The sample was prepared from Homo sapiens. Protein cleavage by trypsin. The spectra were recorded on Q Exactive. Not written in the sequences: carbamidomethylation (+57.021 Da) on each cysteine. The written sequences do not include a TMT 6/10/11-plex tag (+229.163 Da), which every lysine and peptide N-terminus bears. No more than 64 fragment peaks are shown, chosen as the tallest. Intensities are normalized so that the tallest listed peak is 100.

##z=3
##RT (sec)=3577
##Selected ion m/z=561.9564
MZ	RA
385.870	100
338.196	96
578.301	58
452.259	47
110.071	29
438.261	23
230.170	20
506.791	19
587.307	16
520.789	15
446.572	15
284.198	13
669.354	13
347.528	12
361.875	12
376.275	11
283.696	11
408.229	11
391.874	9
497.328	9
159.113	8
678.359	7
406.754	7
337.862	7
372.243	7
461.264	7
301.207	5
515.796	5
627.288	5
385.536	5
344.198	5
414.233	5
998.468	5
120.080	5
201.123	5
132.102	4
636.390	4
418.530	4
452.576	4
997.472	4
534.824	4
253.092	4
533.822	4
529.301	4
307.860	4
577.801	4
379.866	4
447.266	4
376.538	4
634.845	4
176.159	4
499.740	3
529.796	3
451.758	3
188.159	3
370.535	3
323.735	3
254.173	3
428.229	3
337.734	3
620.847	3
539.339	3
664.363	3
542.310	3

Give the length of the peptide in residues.
A total of 10 residues.

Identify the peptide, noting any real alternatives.
SKS[Phospho]CHDLSVL
Estimated confidence: high
Also possible: S[Phospho]KSCHDLSVL, very low
Same sequence; the site is what is uncertain.

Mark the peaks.
Imm-H: 110.071
y1+: 132.102
whole tag: 230.170
b2++: 337.734
b3-H3PO4++: 372.243
b4-H3PO4++: 452.259
b5-H3PO4++: 520.789
precursor-H3PO4+++: 529.301
b6-H3PO4++: 578.301
b6++: 627.288
b7-H3PO4++: 634.845
b8-H3PO4++: 678.359

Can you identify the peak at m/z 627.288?
Peak m/z 627.288 -> b6++: the first 6 residues (SKSCHD), charge 2+.

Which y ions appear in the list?
y1.

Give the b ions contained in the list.
b2 and b6.